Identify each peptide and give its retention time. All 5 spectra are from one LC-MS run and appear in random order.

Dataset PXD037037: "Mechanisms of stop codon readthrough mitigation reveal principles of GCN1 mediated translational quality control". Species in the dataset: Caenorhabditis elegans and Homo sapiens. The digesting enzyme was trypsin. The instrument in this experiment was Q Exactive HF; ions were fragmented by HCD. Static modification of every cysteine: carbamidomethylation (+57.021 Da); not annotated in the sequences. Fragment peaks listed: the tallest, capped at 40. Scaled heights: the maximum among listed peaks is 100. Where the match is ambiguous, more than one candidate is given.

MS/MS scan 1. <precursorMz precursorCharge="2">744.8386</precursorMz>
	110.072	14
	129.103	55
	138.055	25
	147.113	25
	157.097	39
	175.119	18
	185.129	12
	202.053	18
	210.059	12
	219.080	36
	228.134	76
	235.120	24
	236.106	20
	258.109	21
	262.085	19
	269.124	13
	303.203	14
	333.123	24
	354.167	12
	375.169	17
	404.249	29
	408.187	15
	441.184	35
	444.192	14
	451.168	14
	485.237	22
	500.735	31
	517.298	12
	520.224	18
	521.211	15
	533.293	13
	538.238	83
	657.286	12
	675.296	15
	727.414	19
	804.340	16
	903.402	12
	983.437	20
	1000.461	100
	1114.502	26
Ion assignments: 441.184 y(5), 538.238 y(6), 675.296 y(7), 804.340 y(8), 903.402 y(9), 1000.461 y(10), 500.735 y(10)^2, 1114.502 y(11), 157.097 b(2), 228.134 b(3), 375.169 b(4), 521.211 y(6)-NH3, 983.437 y(10)-NH3, 129.103 a(2), 219.080 int AM(+15.99), 235.120 int HP, 262.085 int M(+15.99)N, 333.123 int AM(+15.99)N, 110.072 Imm-H
Ranking: {"GVAM(+15.99)NPVEHPHGGGN": "99%"}
Elution time: 25.5 minutes

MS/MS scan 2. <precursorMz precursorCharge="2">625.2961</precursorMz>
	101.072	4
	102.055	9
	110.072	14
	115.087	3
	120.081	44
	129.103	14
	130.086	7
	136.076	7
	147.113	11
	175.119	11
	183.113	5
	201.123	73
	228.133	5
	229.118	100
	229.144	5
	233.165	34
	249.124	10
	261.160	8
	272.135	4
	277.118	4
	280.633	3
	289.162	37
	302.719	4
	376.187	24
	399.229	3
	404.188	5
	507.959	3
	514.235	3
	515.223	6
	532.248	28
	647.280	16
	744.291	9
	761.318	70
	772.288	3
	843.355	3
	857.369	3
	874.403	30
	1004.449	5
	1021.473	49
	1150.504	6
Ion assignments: 175.119 y(1), 289.162 y(2), 404.188 y(3), 532.248 y(4), 647.280 y(5), 761.318 y(6), 874.403 y(7), 1021.473 y(8), 1150.504 y(9), 229.118 b(2), 376.187 b(3), 272.135 y(2)-NH3, 514.235 y(4)-H2O, 515.223 y(4)-NH3, 744.291 y(6)-NH3, 857.369 y(7)-NH3, 1004.449 y(8)-NH3, 201.123 a(2), 228.133 int IN, 233.165 int FI-CO, 249.124 int EF-CO, 261.160 int FI, 277.118 int EF, 101.072 Imm-Q, 102.055 Imm-E, 120.081 Imm-F
Ranking: {"VEFINDQN(+0.98)NR": "99%"}
Elution time: 59.5 minutes

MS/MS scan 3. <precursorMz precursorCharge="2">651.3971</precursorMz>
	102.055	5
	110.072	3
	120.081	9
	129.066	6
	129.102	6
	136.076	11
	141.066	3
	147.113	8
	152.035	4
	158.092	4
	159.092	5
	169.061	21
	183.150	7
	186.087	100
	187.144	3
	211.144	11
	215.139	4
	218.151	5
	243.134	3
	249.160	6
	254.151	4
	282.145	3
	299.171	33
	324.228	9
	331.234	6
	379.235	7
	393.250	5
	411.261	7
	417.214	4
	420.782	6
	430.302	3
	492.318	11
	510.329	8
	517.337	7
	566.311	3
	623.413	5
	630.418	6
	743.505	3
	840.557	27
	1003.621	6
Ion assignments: 147.113 y(1), 218.151 y(2), 331.234 y(3), 430.302 y(4), 517.337 y(5), 630.418 y(6), 743.505 y(7), 840.557 y(8), 420.782 y(8)^2, 1003.621 y(9), 186.087 b(2), 299.171 b(3), 129.102 y(1)-H2O, 169.061 b(2)-NH3, 282.145 b(3)-NH3, 158.092 a(2), 183.150 int PL-CO, 211.144 int PL, 324.228 int PLI, 411.261 int PLIS, 510.329 int PLISV, 623.413 int PLISVI, 136.076 Imm-Y
Ranking: {"GQLYPLISVIAK": "99%"}
Elution time: 141.9 minutes

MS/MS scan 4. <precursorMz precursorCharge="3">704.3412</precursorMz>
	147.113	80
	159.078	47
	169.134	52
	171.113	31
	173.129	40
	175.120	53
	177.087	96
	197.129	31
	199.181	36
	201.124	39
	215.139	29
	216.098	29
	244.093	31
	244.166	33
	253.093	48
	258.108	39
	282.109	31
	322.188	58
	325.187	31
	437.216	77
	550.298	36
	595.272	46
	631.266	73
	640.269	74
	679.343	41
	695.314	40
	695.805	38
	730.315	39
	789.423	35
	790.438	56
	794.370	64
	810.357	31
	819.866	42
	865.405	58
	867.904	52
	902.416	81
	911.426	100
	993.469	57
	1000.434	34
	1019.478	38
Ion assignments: 177.087 y(2), 1019.478 y(10), 322.188 b(3), 437.216 b(4), 550.298 b(5), 679.343 b(6), 794.370 b(7), 865.405 b(8), 993.469 b(9), 867.904 b(16)^2, 911.426 b(17)^2, 159.078 y(2)-H2O, 902.416 b(17)-H2O^2, 173.129 int SI-CO, 201.124 int SI, 253.093 int HD
Ranking: {"LAHDLEDAQVDADRANSIAS": "98%"}
Elution time: 81.4 minutes

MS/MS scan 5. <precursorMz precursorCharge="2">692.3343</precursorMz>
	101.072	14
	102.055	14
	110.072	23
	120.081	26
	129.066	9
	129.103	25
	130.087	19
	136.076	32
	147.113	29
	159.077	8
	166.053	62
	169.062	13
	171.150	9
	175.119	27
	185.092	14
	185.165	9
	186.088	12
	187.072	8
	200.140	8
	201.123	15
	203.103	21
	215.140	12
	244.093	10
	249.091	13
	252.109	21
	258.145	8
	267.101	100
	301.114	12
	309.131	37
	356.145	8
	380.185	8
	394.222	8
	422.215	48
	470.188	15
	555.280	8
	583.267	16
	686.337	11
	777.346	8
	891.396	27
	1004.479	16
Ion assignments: 166.053 y(1), 267.101 y(2), 380.185 y(3), 252.109 b(2), 309.131 b(3), 422.215 b(4), 777.346 b(7), 891.396 b(8), 1004.479 b(9), 203.103 y(2)-CH4SO, 249.091 y(2)-H2O, 394.222 a(4), 215.140 int IT, 244.093 int EN, 356.145 int PEE, 470.188 int PEEN, 102.055 Imm-E, 110.072 Imm-H
Ranking: {"NHGIPEENIITM(+15.99)": "99%"}
Elution time: 88.2 minutes